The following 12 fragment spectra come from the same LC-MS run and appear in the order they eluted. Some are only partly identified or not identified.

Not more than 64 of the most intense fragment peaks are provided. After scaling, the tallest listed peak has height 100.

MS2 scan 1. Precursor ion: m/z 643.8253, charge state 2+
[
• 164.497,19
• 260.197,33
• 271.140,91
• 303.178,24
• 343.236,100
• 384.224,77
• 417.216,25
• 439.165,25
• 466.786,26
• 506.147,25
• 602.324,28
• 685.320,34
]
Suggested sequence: VRQEGDLGEAGR
How sure: 60%
Alternative assignments: anything else - 40%
Peak annotations: 303.18 -> y3, 602.32 -> y6, 685.32 -> b6

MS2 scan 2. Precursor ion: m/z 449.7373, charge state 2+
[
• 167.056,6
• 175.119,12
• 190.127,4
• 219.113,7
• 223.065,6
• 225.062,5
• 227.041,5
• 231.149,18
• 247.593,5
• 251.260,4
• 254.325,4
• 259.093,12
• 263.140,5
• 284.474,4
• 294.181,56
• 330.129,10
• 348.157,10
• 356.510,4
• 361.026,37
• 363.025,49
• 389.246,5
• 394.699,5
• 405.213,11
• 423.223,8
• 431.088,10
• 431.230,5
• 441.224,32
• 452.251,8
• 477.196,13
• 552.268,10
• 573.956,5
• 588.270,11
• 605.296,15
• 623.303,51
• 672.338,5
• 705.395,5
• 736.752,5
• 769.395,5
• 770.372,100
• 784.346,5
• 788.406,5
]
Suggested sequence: KFAEEFK
How sure: 99%
PTMs: none; Elemental formula: C43H63N9O12; Backbone bonds with an ion: 5 of 6; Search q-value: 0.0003; Protein match: 5-methylthioadenosine/S-adenosylhomocysteine deaminase (mtaD, O66851); Position in protein: 163-169; Residues the ladder does not order: F6-K7
Peak annotations: 219.11 -> internal-FA, 259.09 -> internal-EE, 294.18 -> y2, 330.13 -> internal-AEE, 348.16 -> internal-FAE, 405.21 -> y3-H2O, 423.22 -> y3, 441.22 -> precursor-NH3++, 477.20 -> internal-FAEE, 552.27 -> y4, 588.27 -> b5-NH3, 605.30 -> b5, 623.30 -> y5, 770.37 -> y6

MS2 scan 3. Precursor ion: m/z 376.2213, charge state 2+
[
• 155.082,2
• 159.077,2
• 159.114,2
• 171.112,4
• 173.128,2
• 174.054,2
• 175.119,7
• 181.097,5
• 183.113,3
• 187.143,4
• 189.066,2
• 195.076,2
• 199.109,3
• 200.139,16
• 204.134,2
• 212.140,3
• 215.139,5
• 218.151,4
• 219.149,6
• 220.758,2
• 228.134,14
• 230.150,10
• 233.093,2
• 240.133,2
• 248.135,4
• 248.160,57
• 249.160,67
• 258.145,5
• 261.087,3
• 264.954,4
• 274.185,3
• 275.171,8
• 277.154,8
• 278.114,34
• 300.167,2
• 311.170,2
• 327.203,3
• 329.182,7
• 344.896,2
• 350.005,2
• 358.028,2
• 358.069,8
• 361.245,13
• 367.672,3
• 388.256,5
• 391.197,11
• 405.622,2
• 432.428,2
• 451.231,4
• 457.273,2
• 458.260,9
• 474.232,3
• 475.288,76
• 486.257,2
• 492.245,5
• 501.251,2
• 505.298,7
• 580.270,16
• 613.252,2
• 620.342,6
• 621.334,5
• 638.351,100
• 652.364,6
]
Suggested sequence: IYSLGAK
How sure: 99%
PTMs: none; Elemental formula: C35H58N8O10; Backbone bonds with an ion: 5 of 6; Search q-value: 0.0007; Protein match: Hydroxymethylpyrimidine/phosphomethylpyrimidine kinase (thiD, O67772); Position in protein: 161-167; Residues the ladder does not order: A6-K7
Peak annotations: 171.11 -> internal-LG, 200.14 -> y2-H2O, 218.15 -> y2, 249.16 -> a2, 258.15 -> y3-NH3, 275.17 -> y3, 277.15 -> b2, 311.17 -> y6-NH3++, 329.18 -> internal-SLGA, 388.26 -> y4, 457.27 -> y5-H2O, 458.26 -> y5-NH3, 475.29 -> y5, 620.34 -> y6-H2O, 638.35 -> y6

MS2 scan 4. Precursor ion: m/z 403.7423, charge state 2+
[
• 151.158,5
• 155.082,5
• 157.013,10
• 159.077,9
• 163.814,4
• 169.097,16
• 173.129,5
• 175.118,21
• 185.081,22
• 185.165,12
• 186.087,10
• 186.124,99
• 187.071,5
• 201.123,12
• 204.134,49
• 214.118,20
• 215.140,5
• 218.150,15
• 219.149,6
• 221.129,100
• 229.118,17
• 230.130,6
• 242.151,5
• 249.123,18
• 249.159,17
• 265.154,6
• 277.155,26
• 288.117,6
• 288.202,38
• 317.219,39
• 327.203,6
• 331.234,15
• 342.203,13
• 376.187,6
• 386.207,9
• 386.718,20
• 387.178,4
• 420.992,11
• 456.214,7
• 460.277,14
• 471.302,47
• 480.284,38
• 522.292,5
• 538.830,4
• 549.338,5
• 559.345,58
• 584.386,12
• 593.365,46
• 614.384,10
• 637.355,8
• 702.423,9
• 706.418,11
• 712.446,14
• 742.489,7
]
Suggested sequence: NVLYIGK
How sure: 95%
PTMs: none; Elemental formula: C38H63N9O10; Backbone bonds with an ion: 4 of 6; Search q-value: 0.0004; Protein match: Spermatogenesis-associated protein 20-like TRX domain-containing protein (aq_2146, O67902); Position in protein: 373-379; Residues the ladder does not order: N1-V2, G6-K7
Peak annotations: 186.12 -> a2, 204.13 -> y2, 214.12 -> b2, 317.22 -> y3, 327.20 -> b3, 480.28 -> y4, 593.37 -> y5

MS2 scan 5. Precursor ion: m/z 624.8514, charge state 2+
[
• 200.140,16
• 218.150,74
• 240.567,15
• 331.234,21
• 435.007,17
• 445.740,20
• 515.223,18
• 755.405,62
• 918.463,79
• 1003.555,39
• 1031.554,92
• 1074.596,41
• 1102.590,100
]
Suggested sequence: LNERLEYLAK
How sure: 90%
PTMs: none; Elemental formula: C56H93N15O17; Backbone bonds with an ion: 4 of 9; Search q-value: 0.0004; Protein match: Histidinol dehydrogenase (hisD, O66976); Position in protein: 13-22; Residues the ladder does not order: L1-E6
Peak annotations: 200.14 -> a2, 218.15 -> y2, 331.23 -> y3, 755.41 -> b6, 918.46 -> b7, 1003.56 -> y8-H2O, 1031.55 -> b8, 1074.60 -> a9, 1102.59 -> b9

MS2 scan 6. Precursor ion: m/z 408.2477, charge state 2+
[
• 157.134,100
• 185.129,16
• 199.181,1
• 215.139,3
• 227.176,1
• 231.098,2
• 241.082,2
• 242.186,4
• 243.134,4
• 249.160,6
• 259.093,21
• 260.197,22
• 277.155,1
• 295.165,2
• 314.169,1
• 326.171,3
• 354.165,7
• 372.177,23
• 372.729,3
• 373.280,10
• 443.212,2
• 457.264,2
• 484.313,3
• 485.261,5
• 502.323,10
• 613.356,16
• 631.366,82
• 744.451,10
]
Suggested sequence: AIEEILK
How sure: 99%
PTMs: none; Elemental formula: C37H66N8O12; Backbone bonds with an ion: 5 of 6; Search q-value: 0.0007; Protein match: Methionine--tRNA ligase (metG, O67298); Position in protein: 401-407; Residues the ladder does not order: L6-K7
Peak annotations: 157.13 -> a2, 185.13 -> b2, 199.18 -> internal-IL-CO, 215.14 -> internal-IE-CO, 227.18 -> internal-IL, 231.10 -> internal-EE-CO, 241.08 -> internal-EE-H2O, 242.19 -> y2-H2O, 243.13 -> internal-IE, 259.09 -> internal-EE, 260.20 -> y2, 314.17 -> b3, 354.17 -> internal-IEE-H2O, 372.18 -> internal-IEE, 372.73 -> y6++, 373.28 -> y3, 443.21 -> b4, 484.31 -> y4-H2O, 485.26 -> internal-IEEI, 502.32 -> y4, 613.36 -> y5-H2O, 631.37 -> y5, 744.45 -> y6

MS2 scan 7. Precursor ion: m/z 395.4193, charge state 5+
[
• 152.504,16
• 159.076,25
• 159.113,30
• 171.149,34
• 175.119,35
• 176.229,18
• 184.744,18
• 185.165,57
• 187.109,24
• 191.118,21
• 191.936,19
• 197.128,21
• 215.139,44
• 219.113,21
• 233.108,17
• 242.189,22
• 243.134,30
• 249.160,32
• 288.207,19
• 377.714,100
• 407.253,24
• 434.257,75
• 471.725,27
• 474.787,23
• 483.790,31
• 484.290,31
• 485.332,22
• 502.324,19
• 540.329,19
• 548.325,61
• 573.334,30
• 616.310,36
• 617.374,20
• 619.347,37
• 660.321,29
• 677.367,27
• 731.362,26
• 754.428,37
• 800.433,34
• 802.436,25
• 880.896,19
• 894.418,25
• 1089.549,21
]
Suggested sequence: LKESSDAYIVIHNDKIK
How sure: 90%
PTMs: none; Elemental formula: C88H145N23O28; Backbone bonds with an ion: 7 of 16; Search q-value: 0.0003; Protein match: Cell division protein FtsZ (ftsZ, O66809); Position in protein: 150-166; Residues the ladder does not order: L1-K2, E3-D6, H12-K17
Peak annotations: 242.19 -> b2, 377.71 -> y6++, 434.26 -> y7++, 474.79 -> y8-H2O++, 483.79 -> y8++, 484.29 -> y8++ 13C, 540.33 -> y9++, 660.32 -> b6, 731.36 -> b7, 754.43 -> y6, 894.42 -> b8, 1089.55 -> b10-NH3

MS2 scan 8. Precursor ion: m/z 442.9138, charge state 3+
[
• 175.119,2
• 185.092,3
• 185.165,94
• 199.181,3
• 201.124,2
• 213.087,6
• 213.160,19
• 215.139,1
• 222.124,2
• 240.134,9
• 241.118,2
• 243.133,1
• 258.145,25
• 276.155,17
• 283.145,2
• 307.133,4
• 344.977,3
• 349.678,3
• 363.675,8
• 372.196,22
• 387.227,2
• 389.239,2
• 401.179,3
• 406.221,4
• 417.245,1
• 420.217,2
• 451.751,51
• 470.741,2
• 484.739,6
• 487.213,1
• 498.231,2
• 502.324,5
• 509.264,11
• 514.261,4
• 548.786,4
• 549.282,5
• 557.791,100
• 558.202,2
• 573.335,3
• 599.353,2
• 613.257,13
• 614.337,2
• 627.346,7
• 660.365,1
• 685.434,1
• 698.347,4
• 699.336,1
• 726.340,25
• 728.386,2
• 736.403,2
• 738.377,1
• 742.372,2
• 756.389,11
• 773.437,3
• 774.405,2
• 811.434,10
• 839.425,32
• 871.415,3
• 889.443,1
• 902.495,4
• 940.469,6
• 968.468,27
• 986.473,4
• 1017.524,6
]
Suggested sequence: VIPDERDLIEK
How sure: 99%
PTMs: none; Elemental formula: C58H99N15O20; Backbone bonds with an ion: 8 of 10; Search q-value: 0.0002; Protein match: Molybdopterin adenylyltransferase (mog, O66472); Position in protein: 48-58; Residues the ladder does not order: R6-D7, E10-K11
Peak annotations: 185.09 -> internal-PD-CO, 185.17 -> a2, 213.09 -> internal-PD, 213.16 -> b2, 215.14 -> internal-IE-CO, 243.13 -> internal-IE, 258.15 -> y2-H2O, 276.16 -> y2, 372.20 -> y9+++, 387.23 -> y6++, 389.24 -> y3, 401.18 -> internal-DER, 451.75 -> y7++, 498.23 -> internal-PDER, 502.32 -> y4, 509.26 -> y8++, 514.26 -> internal-ERDL, 548.79 -> y9-H2O++, 549.28 -> y9-NH3++, 557.79 -> y9++, 613.26 -> internal-PDERD, 614.34 -> y10++, 726.34 -> internal-PDERDL, 902.50 -> y7, 1017.52 -> y8

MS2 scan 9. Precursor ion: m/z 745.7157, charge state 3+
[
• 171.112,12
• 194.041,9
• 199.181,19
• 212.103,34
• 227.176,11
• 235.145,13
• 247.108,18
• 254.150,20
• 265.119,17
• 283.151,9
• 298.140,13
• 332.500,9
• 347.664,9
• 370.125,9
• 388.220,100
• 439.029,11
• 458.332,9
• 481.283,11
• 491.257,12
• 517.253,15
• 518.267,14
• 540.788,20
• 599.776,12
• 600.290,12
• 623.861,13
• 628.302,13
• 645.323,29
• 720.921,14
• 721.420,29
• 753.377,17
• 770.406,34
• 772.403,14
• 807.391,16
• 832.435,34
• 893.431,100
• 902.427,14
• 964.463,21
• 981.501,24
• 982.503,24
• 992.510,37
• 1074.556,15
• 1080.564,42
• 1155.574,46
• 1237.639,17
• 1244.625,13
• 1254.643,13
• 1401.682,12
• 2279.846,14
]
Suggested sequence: GIKDIENPNVYVFTQEPSGK
How sure: 90%
PTMs: none; Elemental formula: C100H155N25O33; Backbone bonds with an ion: 9 of 19; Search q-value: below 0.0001; Protein match: CRISPR-associated helicase Cas3 (aq_371, O66694); Position in protein: 535-554; Residues the ladder does not order: G1-I2, K3-N7, P8-N9, F13-T14, P17-K20
Peak annotations: 171.11 -> b2, 212.10 -> internal-NP, 388.22 -> y4, 491.26 -> b9++, 517.25 -> y5, 540.79 -> b10++, 628.30 -> y6-NH3, 645.32 -> y6, 753.38 -> b7-NH3, 770.41 -> b7, 893.43 -> y8, 964.46 -> b9-NH3, 981.50 -> b9, 982.50 -> b9 13C, 992.51 -> y9, 1080.56 -> b10, 1155.57 -> y10, 1254.64 -> y11

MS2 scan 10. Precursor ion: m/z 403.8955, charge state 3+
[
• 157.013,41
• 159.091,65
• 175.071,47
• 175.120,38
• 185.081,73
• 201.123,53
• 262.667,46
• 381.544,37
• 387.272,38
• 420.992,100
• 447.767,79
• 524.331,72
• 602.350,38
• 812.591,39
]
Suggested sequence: DSLALWHVLR
How sure: 90%
PTMs: none; Elemental formula: C56H88N16O14; Backbone bonds with an ion: 4 of 9; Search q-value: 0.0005; Protein match: TIGR00269 family protein (ENJ61_01950, A0A7C5L6N1); Position in protein: 59-68; Residues the ladder does not order: D1-L3, A4-W6, V8-L9
Peak annotations: 159.09 -> W immonium, 175.07 -> a2, 175.12 -> y1, 201.12 -> internal-SL, 262.67 -> y4++, 387.27 -> y3, 447.77 -> y7++, 524.33 -> y4

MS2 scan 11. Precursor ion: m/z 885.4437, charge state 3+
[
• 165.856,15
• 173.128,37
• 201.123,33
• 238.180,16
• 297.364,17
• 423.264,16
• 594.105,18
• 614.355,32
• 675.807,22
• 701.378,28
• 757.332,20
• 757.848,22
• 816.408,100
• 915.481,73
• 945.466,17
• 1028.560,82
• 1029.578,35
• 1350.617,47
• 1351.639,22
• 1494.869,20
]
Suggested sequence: TVEEIKNSGNYDYILVDSPAGIEK
How sure: 90%
PTMs: none; Elemental formula: C117H184N28O42; Backbone bonds with an ion: 8 of 23; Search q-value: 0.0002; Protein match: Septum site-determining protein MinD (minD2, O67033); Position in protein: 105-128; Residues the ladder does not order: T1-V2, E3-D12, P19-K24
Peak annotations: 173.13 -> a2, 201.12 -> b2, 614.36 -> y6, 675.81 -> b12++, 701.38 -> y7, 757.33 -> b13++, 816.41 -> y8, 915.48 -> y9, 1028.56 -> y10, 1350.62 -> b12

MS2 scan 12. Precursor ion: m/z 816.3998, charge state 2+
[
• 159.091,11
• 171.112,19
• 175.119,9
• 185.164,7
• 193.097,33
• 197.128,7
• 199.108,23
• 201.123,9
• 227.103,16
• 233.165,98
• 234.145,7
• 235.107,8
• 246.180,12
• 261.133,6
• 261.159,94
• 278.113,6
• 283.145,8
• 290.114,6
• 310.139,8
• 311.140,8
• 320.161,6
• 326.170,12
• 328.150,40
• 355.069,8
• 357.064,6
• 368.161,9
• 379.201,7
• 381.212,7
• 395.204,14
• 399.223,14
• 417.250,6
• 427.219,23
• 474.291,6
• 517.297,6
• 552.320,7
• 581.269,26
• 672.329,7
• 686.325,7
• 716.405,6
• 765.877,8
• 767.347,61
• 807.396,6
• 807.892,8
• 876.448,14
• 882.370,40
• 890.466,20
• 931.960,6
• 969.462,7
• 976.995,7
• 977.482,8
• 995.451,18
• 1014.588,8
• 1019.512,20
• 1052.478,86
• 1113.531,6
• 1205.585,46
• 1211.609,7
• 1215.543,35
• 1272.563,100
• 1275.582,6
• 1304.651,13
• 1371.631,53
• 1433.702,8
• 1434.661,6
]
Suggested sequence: FLVGYGLDWGEYGR
How sure: 99%
PTMs: none; Elemental formula: C78H106N18O21; Backbone bonds with an ion: 10 of 13; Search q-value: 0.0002; Protein match: Hypoxanthine-guanine phosphoribosyltransferase (hpt, O66821); Position in protein: 155-168; Residues the ladder does not order: F1-L2, G10-E11, Y12-G13
Peak annotations: 159.09 -> W immonium, 171.11 -> internal-GL, 175.12 -> y1, 233.17 -> a2, 261.16 -> b2, 278.11 -> internal-GYG, 320.16 -> internal-VGY, 395.20 -> y3, 417.25 -> b4, 581.27 -> y5, 686.33 -> y12++, 767.35 -> y6, 807.40 -> precursor-H2O++, 807.89 -> precursor-H2O++ 13C, 882.37 -> y7, 995.45 -> y8, 1052.48 -> y9, 1215.54 -> y10, 1272.56 -> y11, 1371.63 -> y12

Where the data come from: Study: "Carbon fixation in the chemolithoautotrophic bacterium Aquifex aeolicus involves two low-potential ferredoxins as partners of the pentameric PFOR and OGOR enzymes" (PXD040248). The sample was taken from Aquifex aeolicus. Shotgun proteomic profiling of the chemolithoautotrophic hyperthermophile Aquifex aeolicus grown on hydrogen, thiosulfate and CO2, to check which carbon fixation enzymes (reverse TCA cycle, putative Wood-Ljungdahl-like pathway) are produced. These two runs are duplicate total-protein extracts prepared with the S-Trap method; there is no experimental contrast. Experimental condition: strain: VF5; material: cells; medium: SME mineral medium with H2/CO2 and thiosulfate; time: late exponential phase; extract: soluble fraction. enzyme=trypsin. Tandem mass spectra were obtained on Q Exactive by means of HCD fragmentation.